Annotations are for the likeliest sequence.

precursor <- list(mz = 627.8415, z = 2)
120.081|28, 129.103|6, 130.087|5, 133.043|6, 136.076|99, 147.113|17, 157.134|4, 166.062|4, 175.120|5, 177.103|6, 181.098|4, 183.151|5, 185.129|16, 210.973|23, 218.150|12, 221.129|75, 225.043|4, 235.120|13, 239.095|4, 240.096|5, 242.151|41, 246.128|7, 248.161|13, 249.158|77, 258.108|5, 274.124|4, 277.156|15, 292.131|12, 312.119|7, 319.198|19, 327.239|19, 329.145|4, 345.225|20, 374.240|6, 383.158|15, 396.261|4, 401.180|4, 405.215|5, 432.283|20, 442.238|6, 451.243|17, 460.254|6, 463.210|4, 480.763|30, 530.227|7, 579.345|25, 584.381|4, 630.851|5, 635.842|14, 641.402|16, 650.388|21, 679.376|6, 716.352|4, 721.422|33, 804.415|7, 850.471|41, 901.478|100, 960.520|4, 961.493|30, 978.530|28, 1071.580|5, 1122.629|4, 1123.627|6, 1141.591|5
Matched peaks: [(120.081, "imm F"), (129.103, "y1-H2O"), (130.087, "y1-NH3"), (136.076, "imm Y"), (147.113, "y1"), (157.134, "int(LA-CO)"), (185.129, "int(LA)"), (240.096, "int(QE-H2O)"), (248.161, "y2"), (249.158, "a2"), (258.108, "int(QE)"), (277.156, "b2"), (292.131, "int(YQ)"), (319.198, "y3"), (329.145, "int(QEA)"), (405.215, "b3"), (432.283, "y4"), (480.763, "y9-H2O++"), (579.345, "y5"), (650.388, "y6"), (721.422, "y7"), (850.471, "y8"), (960.520, "y9-H2O"), (961.493, "y9-NH3"), (978.530, "y9"), (1141.591, "y10")]
Shortlist: {"LYQEAAFLATK": 0.99}
PTMs: none | Monoisotopic mass: 1253.6656 Da | Mass error: +2.3 ppm | Bonds covered: 10 of 10 | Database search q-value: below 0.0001 | Protein: YicC family protein (BruAb1_0485, Q57EQ4) | Species: Brucella abortus
Looks chimeric with: TFC(cam)IPHGGGGPGVGPIGVAK, 3+, precursor 626.66. Ions: y2 218.150, y4 374.240, y6 584.381, y7 641.402, y14 1122.629

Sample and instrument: Sample source (organism): Brucella abortus. Sample details: strain: 104-M; material: cells. Protease for the digest: trypsin. Source instrument: Q Exactive.